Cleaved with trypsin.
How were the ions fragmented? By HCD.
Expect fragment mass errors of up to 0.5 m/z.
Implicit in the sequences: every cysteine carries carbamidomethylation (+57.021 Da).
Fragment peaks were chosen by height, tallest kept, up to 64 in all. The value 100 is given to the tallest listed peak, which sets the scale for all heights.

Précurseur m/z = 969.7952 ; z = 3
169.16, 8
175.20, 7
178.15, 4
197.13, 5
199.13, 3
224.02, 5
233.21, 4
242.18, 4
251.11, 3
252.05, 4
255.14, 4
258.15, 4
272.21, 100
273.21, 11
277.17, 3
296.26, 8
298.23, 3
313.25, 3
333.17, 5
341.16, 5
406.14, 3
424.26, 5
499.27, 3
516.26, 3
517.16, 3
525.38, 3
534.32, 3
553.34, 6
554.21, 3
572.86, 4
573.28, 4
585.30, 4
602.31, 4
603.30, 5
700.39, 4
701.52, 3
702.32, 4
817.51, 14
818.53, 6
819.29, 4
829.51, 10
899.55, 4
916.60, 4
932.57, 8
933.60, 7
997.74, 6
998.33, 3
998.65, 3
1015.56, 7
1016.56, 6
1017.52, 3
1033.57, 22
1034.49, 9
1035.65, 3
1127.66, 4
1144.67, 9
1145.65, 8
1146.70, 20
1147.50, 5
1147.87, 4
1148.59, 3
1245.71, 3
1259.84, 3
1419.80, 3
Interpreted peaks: no assignments
Call: no reliable match